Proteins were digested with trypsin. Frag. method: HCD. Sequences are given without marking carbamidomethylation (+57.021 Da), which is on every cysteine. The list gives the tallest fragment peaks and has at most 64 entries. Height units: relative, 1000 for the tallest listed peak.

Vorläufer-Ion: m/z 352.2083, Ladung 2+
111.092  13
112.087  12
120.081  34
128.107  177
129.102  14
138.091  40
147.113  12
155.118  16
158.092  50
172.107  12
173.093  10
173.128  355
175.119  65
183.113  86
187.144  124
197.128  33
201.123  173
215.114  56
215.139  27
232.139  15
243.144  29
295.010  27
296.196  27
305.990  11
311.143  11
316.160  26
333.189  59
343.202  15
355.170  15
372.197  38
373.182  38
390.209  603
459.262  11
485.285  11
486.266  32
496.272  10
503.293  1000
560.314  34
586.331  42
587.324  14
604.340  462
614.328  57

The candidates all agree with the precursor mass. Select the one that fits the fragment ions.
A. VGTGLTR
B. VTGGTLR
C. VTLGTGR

The peptide is VTLGTGR (C). Matched ions (b and y): 2 for A, 4 for B and 7 for C.

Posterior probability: 99%
What each peak is: 112.087: imm R-NH3; 158.092: y(1)-NH3; 173.128: a(2); 175.119: y(1); 183.113: b(2)-H2O; 187.144: internal TL-CO; 197.128: internal TL-H2O; 201.123: b(2); 215.114: y(2)-NH3; 215.139: internal TL; 232.139: y(2); 243.144: y(5)-H2O++; 296.196: b(3)-H2O; 316.160: y(3)-NH3; 333.189: y(3); 343.202: precursor-H2O++; 372.197: y(4)-H2O; 373.182: y(4)-NH3; 390.209: y(4); 485.285: y(5)-H2O; 486.266: y(5)-NH3; 503.293: y(5); 586.331: y(6)-H2O; 604.340: y(6)